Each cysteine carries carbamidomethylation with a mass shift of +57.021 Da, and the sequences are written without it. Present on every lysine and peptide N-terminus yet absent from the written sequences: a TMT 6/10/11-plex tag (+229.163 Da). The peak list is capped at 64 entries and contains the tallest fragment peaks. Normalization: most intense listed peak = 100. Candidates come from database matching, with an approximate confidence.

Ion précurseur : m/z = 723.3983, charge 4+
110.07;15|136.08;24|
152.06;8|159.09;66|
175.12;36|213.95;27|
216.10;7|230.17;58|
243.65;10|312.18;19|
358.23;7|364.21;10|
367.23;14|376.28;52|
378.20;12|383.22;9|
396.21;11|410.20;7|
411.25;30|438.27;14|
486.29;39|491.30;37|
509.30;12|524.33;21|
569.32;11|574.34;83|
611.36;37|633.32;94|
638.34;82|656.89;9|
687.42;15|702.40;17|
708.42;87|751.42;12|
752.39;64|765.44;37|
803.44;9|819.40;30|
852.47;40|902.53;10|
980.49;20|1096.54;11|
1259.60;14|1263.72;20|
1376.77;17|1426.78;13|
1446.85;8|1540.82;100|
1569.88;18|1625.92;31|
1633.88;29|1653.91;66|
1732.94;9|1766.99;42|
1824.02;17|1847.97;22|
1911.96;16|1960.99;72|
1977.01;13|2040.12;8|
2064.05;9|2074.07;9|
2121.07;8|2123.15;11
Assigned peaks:
376.28 y1
491.30 y2
751.42 y4
852.47 y5
367.23 b1
438.27 b2
509.30 b3
638.34 b4
752.39 b5
1263.72 b8
1426.78 b9
1540.82 b10
1653.91 b11
1766.99 b12
1824.02 b13
574.34 y3-CH4SO
687.42 y4-CH4SO
1625.92 a11
902.53 internal PGKYNI
110.07 imm. H
136.08 imm. Y
230.17 whole tag
Top candidate: HAAENPGKYNILGTNTIM[Oxidation]DK
ID confidence: 0.99
PTMs: oxidation on M18
Precursor error: +0.5 ppm
Intensity explained: 46%
Bond coverage: 15 of 19
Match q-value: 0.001
From protein: Heterogeneous nuclear ribonucleoprotein U (HNRNPU, Q00839)
Precursor neutral mass: 2889.564 Da
Order not shown by the fragments: P6-K8, T14-N15, I17-M18

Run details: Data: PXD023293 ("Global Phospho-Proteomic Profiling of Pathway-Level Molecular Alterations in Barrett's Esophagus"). Organism: Homo sapiens. Recorded for this sample: material: esophageal biopsy; multiplexed: Barrett's esophagus, paired adjacent normal and non-Barrett's control biopsies. Digested with trypsin. The experiment used Q Exactive HF-X as its mass spectrometer. Fragments with a clear isotope pattern were recalculated as singly charged ions.